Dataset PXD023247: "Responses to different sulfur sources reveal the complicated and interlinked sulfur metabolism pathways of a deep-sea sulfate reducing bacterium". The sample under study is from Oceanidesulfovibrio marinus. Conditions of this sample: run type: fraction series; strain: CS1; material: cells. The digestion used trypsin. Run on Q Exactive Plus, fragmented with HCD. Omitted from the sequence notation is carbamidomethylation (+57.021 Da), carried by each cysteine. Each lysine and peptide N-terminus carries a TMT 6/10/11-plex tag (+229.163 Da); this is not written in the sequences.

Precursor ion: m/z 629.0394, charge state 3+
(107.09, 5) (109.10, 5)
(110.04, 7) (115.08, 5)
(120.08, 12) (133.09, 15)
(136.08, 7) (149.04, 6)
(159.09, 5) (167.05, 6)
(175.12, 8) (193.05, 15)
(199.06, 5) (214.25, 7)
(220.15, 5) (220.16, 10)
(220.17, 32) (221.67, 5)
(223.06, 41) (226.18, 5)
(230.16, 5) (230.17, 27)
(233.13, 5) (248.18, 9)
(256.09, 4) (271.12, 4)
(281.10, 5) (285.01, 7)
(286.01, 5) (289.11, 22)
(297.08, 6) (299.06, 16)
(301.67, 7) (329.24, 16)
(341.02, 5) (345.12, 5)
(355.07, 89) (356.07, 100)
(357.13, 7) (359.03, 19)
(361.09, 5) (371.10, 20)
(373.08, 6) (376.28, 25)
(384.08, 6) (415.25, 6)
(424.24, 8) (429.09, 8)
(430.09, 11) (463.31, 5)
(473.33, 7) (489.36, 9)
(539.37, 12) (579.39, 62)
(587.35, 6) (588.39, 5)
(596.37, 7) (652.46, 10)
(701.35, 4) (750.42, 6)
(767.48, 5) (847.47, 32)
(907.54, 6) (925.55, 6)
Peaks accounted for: 175.12: y_1, 587.35: y_5, 750.42: y_6, 847.47: y_7, 424.24: y_7++, 329.24: b_1, 539.37: b_3, 652.46: b_4, 767.48: b_5, 925.55: b_7, 907.54: b_7-H2O, 136.08: Y immonium, 230.17: whole tag
Interpretation: VPLIDGTLPYEILGR
Confidence: 90%
Mods: only the fixed ones | Formula: C85[13C]4H146N19[15N]O24 | Monoisotopic mass: 1884.0923 Da | Mass error: +2.1 ppm | Intensity explained: 18% | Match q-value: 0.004 | Source protein: Small ribosomal subunit protein uS5 (rpsE, A0A6P1ZFA3) | Species: Oceanidesulfovibrio marinus | Order taken from the database: P2-L3, G6-T7, E11-G14